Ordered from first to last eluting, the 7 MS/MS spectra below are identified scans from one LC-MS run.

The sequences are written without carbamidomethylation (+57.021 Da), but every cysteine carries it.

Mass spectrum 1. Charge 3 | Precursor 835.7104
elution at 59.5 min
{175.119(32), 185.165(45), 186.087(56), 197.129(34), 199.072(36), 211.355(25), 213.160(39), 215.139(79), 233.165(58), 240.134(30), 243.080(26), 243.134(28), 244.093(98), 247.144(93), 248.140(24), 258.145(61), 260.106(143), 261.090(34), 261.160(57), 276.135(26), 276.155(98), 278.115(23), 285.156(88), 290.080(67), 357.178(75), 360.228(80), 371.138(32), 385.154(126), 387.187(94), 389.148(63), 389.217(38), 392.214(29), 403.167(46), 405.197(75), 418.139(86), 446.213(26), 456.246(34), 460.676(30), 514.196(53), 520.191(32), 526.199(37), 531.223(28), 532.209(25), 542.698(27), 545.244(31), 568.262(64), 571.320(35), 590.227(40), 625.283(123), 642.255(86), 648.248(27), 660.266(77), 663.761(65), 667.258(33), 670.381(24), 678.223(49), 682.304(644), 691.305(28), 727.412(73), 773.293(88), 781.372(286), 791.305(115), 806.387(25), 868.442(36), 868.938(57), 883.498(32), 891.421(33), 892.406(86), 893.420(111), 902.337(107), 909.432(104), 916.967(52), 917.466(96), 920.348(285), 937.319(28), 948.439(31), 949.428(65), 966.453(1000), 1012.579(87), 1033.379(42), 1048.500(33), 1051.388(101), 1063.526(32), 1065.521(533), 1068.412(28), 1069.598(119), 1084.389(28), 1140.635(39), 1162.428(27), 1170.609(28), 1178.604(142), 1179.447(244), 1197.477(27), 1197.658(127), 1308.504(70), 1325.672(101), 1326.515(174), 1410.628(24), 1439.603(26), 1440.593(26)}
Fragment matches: y2 (276.155); y3 (405.197); y4 (568.262); y5 (625.283); y6 (682.304); y7 (781.372); y8 (909.432); y9 (966.453); y10 (1065.521); y11 (1178.604); y12 (1325.672); b2 (243.134); b3 (403.167); b4 (532.209); b5 (660.266); b6 (791.305); b7 (920.348); b8 (1051.388); b9 (1179.447); b10 (1326.515); b11 (1439.603); y2-H2O (258.145); y3-H2O (387.187); y8-H2O (891.421); y8-NH3 (892.406); y8-H2O(2+) (446.213); y9-H2O (948.439); y9-NH3 (949.428); y10-NH3 (1048.500); b3-H2O (385.154); b4-H2O (514.196); b5-H2O (642.255); b6-H2O (773.293); b7-H2O (902.337); b8-H2O (1033.379); b9-NH3 (1162.428); b10-H2O (1308.504); a2 (215.139); internal LV-CO (185.165); internal GQ (186.087); internal LV (213.160); internal FL-CO (233.165); internal ME-H2O (243.080); internal QF-CO (248.140); internal QM (260.106); internal ME (261.090); internal FL (261.160); internal QF (276.135); internal GGY (278.115); internal VGQ (285.156); internal CE (290.080); internal FLV (360.228); internal EQM-H2O (371.138); internal EQM (389.148); internal QFL (389.217); internal CEQ (418.139); internal QMEM (520.191); internal LCEQ (531.223)
Proposed peptide: ELCEQMEMQFLVGQVGGYEEK as its M+1 isotope
Match probability: 99%
Mods: only the fixed ones
Molecular formula: C107H166N26O37S3
Intensity explained: 76%

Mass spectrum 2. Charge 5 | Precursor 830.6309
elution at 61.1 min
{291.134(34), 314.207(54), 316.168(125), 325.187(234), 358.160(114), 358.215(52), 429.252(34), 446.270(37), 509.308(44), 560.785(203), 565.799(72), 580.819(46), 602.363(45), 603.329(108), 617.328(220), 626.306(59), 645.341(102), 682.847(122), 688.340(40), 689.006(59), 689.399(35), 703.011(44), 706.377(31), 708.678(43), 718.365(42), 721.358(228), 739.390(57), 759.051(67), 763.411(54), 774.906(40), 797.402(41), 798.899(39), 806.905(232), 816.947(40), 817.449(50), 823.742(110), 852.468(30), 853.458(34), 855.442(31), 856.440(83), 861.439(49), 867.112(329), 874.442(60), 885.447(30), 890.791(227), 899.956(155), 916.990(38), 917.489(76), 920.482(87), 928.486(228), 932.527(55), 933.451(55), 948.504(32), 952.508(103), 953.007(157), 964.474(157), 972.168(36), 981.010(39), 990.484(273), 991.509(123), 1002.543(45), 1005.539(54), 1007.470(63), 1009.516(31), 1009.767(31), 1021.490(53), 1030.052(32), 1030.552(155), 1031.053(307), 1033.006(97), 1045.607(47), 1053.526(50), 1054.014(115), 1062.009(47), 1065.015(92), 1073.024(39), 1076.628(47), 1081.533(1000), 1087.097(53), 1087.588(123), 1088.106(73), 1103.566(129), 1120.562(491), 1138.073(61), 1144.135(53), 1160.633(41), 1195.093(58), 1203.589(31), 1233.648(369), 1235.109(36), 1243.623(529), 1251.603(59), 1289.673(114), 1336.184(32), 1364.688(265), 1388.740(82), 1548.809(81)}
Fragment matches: y9(2+) (565.799); y14(2+) (806.905); y15(2+) (856.440); y16(2+) (899.956); y17(2+) (964.474); y18(2+) (1033.006); y18(3+) (689.006); y19(2+) (1081.533); y19(3+) (721.358); y20(2+) (1138.073); y20(3+) (759.051); y21(2+) (1195.093); y22(2+) (1243.623); y23(3+) (867.112); y24(3+) (890.791); y25(3+) (928.486); y26(3+) (972.168); b3 (358.160); b8 (920.482); b10 (1120.562); b10(2+) (560.785); b11 (1233.648); b11(2+) (617.328); b12 (1364.688); b12(2+) (682.847); b13(2+) (739.390); b14 (1548.809); b14(2+) (774.906); y19-NH3(2+) (1073.024); y22-NH3(2+) (1235.109); internal MLA (316.168); internal IPN (325.187); internal LML (358.215); internal LMLA (429.252); internal PNLPHE (688.340)
Proposed peptide: LDEIQAHLAELMLAIPNLPHESVPVGNDETQNVEVRR as its M+2 isotope
Match probability: 99%
Mods: none
Molecular formula: C179H292N52O59S
Intensity explained: 60%

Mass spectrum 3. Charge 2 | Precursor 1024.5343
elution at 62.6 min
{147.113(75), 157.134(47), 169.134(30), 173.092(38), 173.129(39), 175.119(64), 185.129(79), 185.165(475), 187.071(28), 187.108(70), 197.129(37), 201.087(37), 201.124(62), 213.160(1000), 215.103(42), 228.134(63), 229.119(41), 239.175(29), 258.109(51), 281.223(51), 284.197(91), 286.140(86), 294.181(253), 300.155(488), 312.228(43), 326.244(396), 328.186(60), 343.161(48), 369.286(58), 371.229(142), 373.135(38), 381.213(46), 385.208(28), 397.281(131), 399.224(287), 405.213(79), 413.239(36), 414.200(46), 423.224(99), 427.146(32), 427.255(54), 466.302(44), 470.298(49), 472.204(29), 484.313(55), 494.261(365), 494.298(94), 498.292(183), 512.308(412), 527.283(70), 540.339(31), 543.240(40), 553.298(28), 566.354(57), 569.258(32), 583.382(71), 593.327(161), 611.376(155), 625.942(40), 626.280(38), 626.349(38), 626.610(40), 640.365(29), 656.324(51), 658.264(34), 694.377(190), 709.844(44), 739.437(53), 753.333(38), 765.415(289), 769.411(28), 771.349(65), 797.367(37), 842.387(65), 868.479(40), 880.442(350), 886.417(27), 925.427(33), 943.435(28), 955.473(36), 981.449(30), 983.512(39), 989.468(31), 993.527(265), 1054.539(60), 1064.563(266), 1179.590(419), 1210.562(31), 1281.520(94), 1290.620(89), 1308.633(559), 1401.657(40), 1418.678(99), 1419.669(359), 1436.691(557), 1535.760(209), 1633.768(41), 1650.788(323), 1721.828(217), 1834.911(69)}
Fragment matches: y1 (147.113); y2 (294.181); y3 (423.224); y4 (494.261); y5 (593.327); y6 (694.377); y7 (765.415); y8 (880.442); y9 (993.527); y10 (1064.563); y11 (1179.590); y12 (1308.633); y13 (1436.691); y14 (1535.760); y15 (1650.788); y16 (1721.828); y17 (1834.911); b2 (213.160); b3 (326.244); b4 (397.281); b5 (512.308); b6 (611.376); b7 (739.437); b8 (868.479); b9 (983.512); b10 (1054.539); y3-H2O (405.213); y12-H2O (1290.620); y13-H2O (1418.678); y13-NH3 (1419.669); y13-H2O(2+) (709.844); y15-NH3 (1633.768); b5-H2O (494.298); a2 (185.165); a4 (369.286); a5 (484.313); a6 (583.382); internal LA-CO (157.134); internal AT (173.092); internal TV-CO (173.129); internal LA (185.129); internal AD (187.071); internal DV-CO (187.108); internal AE (201.087); internal TV (201.124); internal DV (215.103); internal VQ (228.134); internal LD (229.119); internal QE (258.109); internal VLA (284.197); internal ADV (286.140); internal LAD (300.155); internal DVQ (343.161); internal QED (373.135); internal VLAD (399.224); internal ADVQ (414.200); internal DVQE (472.204)
Proposed peptide: LVLADVQEDALDATVAEFK as its M+1 isotope
Match probability: 99%
Mods: none
Molecular formula: C91H147N21O32
Intensity explained: 83%

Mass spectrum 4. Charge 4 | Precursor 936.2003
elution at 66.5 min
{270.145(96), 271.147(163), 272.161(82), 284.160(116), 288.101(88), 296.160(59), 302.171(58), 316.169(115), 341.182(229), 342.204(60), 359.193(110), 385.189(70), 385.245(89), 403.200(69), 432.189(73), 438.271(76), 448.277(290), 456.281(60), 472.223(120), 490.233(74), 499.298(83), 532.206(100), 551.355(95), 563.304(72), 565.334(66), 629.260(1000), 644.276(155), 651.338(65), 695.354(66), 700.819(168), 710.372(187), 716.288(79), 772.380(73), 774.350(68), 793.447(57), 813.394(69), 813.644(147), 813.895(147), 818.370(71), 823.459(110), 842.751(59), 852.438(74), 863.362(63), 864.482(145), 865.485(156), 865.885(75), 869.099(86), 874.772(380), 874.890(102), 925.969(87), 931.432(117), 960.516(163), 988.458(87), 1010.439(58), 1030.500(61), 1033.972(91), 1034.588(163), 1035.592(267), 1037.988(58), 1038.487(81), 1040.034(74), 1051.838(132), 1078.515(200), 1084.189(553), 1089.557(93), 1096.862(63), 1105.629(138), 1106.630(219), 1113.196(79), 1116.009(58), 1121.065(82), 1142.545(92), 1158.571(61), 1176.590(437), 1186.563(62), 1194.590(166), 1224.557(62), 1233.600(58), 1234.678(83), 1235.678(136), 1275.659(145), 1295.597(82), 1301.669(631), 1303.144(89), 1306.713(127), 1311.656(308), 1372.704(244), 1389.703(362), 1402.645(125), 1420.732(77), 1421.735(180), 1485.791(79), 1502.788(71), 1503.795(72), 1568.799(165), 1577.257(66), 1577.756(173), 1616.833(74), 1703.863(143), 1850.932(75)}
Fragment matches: y4 (448.277); y5 (563.304); y6 (710.372); y7 (823.459); y8 (960.516); y9 (1089.557); y10 (1176.590); y11 (1275.659); y12 (1389.703); y12(2+) (695.354); y13 (1502.788); y14 (1616.833); y15 (1703.863); y15(2+) (852.438); y16 (1850.932); y16(2+) (925.969); y19(2+) (1121.065); y20(2+) (1194.590); y22(2+) (1311.656); y22(3+) (874.772); y27(2+) (1577.257); y27(3+) (1051.838); y28(3+) (1084.189); y29(3+) (1113.196); b3 (316.169); b4 (403.200); b5 (490.233); y10-H2O (1158.571); y22-NH3(2+) (1303.144); b4-H2O (385.189); b5-H2O (472.223); b22-NH3(2+) (1224.557); internal SLT-H2O (284.160); internal PPT (296.160); internal SLT (302.171); internal PTSMD (532.206); internal PPTSMD (629.260); internal PHFYNL (772.380); y13+i (1503.795); y27(2+)+i (1577.756)
Proposed peptide: LAMSSPPTSMDPHFYNLFSNINVSEHIFDSLTK as its M+2 isotope
Match probability: 99%
Mods: none
Molecular formula: C168H251N41O52S2
Intensity explained: 48%

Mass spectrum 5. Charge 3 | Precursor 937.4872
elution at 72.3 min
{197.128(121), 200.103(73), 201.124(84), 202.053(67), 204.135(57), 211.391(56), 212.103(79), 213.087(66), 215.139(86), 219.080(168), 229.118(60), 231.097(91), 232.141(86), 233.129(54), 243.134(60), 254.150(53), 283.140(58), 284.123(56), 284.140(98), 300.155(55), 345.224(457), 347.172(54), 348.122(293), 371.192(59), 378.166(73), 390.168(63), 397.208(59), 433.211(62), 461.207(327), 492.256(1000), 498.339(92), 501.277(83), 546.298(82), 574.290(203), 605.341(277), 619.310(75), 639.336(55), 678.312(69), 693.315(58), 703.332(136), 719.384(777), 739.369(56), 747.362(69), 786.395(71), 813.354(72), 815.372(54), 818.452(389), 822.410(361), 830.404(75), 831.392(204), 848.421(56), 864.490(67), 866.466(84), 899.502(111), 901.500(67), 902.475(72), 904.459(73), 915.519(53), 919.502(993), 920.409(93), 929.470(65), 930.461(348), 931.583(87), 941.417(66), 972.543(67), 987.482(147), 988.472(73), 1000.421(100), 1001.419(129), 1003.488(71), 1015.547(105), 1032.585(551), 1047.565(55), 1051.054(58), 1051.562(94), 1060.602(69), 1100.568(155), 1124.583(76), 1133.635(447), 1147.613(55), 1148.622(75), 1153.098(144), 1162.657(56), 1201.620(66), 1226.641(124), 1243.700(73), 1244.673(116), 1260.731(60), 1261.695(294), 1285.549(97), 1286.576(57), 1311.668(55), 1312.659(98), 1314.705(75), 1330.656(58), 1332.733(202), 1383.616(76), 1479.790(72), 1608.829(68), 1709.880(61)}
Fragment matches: y2 (232.141); y4 (492.256); y5 (605.341); y6 (719.384); y7 (818.452); y8 (919.502); y9 (1032.585); y10 (1133.635); y11 (1261.695); y12 (1332.733); y13 (1479.790); y14 (1608.829); y15 (1709.880); b2 (219.080); b3 (348.122); b4 (461.207); b5 (574.290); b6 (703.332); b7 (831.392); b8 (930.461); b9 (987.482); b10 (1100.568); b11 (1201.620); b12 (1330.656); y8-NH3 (902.475); y11-NH3 (1244.673); b3-CH4SO (284.123); b4-CH4SO (397.208); b6-CH4SO (639.336); b8-CH4SO (866.466); a4 (433.211); a5 (546.298); internal LT-H2O (197.128); internal AQ (200.103); internal TV (201.124); internal TE-H2O (213.087); internal LT (215.139); internal TE (231.097); internal EL (243.134); internal FAQ (347.172); internal LEQ (371.192); internal TEF (378.166); internal M[+15.9949]EL (390.168)
Proposed peptide: AM[+15.9949]ELLEQVGLTEFAQTLTVNLPYGR as its M+1 isotope
Match probability: 99%
Mods: oxidation on M2
Molecular formula: C125H201N31O40S
Intensity explained: 64%

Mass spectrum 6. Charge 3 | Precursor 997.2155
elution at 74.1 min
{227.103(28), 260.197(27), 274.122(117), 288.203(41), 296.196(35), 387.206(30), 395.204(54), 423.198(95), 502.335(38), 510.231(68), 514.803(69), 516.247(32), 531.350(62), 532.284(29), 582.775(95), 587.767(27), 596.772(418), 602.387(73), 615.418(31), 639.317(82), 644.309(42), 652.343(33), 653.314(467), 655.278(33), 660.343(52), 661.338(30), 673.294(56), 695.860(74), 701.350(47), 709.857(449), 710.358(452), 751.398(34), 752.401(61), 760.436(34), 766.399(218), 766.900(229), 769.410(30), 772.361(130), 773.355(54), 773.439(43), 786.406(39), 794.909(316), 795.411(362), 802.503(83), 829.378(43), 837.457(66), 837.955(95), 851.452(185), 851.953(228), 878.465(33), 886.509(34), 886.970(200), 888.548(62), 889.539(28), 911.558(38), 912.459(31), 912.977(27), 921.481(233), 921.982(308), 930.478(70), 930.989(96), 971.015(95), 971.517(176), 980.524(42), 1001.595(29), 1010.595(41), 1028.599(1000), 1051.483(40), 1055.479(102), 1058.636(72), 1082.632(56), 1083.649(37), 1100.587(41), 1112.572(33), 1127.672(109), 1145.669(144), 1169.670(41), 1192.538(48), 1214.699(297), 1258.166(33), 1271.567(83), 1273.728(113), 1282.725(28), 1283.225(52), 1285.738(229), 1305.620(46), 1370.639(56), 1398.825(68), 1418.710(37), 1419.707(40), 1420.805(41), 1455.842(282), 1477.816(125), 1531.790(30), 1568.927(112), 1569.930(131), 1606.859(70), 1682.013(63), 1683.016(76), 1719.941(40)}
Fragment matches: y2 (260.197); y5 (531.350); y6 (602.387); y8 (802.503); y10 (1028.599); y10(2+) (514.803); y11 (1127.672); y12 (1214.699); y13 (1285.738); y14 (1398.825); y15 (1455.842); y16 (1568.927); y17 (1682.013); y25(2+) (1282.725); b4 (423.198); b5 (510.231); b6 (673.294); b7 (772.361); b8 (829.378); b10 (1055.479); b11 (1192.538); b11(2+) (596.772); b12 (1305.620); b12(2+) (653.314); b13 (1418.710); b13(2+) (709.857); b14 (1531.790); b14(2+) (766.399); b15(2+) (794.909); b16(2+) (851.452); b17(2+) (886.970); b18(2+) (930.478); y10-H2O (1010.595); y18-NH3(2+) (889.539); b6-H2O (655.278); b11-H2O(2+) (587.767); b12-H2O(2+) (644.309); b18-H2O(2+) (921.481); b19-H2O(2+) (971.015); a4 (395.204); internal PE (227.103); b13(2+)+i (710.358); b14(2+)+i (766.900); b15(2+)+i (795.411); b16(2+)+i (851.953); b18-H2O(2+)+i (921.982); b19-H2O(2+)+i (971.517); y25(2+)+i (1283.225); b13+i (1419.707); y16+i (1569.930); y17+i (1683.016)
Proposed peptide: DLGHSYVGPEHLLIGLASVPESIAGTLLK as its M+3 isotope
Match probability: 99%
Mods: none
Molecular formula: C136H220N34O41
Intensity explained: 75%

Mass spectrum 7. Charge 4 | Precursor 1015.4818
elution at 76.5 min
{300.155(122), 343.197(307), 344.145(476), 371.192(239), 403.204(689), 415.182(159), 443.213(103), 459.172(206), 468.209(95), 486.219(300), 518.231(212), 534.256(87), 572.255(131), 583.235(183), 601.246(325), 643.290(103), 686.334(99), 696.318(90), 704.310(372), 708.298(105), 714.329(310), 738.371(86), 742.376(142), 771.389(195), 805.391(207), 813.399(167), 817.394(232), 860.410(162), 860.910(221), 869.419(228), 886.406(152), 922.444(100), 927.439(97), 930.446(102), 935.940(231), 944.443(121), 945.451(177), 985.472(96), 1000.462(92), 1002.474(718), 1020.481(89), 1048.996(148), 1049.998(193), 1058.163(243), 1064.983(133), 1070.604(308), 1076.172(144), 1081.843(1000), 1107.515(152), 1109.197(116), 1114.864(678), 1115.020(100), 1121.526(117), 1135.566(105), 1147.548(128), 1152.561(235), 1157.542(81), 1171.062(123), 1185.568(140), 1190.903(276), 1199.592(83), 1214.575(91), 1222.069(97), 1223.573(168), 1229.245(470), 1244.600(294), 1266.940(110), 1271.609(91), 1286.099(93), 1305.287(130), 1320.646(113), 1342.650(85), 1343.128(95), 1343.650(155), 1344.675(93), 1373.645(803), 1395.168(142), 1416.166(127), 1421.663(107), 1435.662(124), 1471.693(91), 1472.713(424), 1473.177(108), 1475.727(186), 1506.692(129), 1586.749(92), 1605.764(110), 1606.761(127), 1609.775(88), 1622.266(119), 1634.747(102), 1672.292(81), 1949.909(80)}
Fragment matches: y4 (403.204); y5 (518.231); y6 (704.310); y7 (817.394); y8 (945.451); y9 (1002.474); y11 (1244.600); y12 (1373.645); y13 (1472.713); y14 (1609.775); y14(2+) (805.391); y15(2+) (869.419); y18(2+) (1048.996); y25(2+) (1473.177); y27(2+) (1586.749); y27(3+) (1058.163); y28(2+) (1622.266); y28(3+) (1081.843); y29(3+) (1114.864); y30(3+) (1152.561); y31(3+) (1190.903); y32(3+) (1229.245); y33(3+) (1266.940); y34(3+) (1305.287); b4 (371.192); b5 (486.219); b6 (601.246); b7 (714.329); b8 (813.399); y6-NH3(2+) (344.145); y8-H2O (927.439); y15-H2O(2+) (860.410); y15-NH3(2+) (860.910); b5-H2O (468.209); b6-H2O (583.235); b7-H2O (696.318); a4 (343.197); a7 (686.334); internal ADL (300.155); internal ADLD (415.182); internal DDLV (443.213); internal DLDD (459.172)
Proposed peptide: AADLDDLVANLDTVFRDDMLDQHVEELGQLWDGGNR as its M+3 isotope
Match probability: 85%
Close rivals: AADLDDLVAN[+0.9840]LDTVFRDDMLDQHVEELGQLWDGGNR as its M+2 isotope (confidence 15%)
The 1 Da shift has two readings: isotope or deamidation.
Mods: none
Molecular formula: C173H267N49O62S
Intensity explained: 65%

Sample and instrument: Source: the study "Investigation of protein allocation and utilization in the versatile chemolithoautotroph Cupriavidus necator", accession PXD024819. The material is from Cupriavidus necator H16. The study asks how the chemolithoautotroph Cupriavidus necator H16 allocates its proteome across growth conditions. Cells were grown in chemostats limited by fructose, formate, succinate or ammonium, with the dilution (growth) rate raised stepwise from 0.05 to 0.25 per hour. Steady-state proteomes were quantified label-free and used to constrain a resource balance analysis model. The sample: strain: H16 (DSM 428); genome: GCA_000009285.2; material: whole cells; setting: chemostat steady state; medium: minimal medium, ammonium limitation (fructose carbon source); dilution rate: 0.20 per hour. Protein digestion was performed with trypsin. The peptide ions were fragmented by HCD; the mass spectrometer was Q Exactive HF.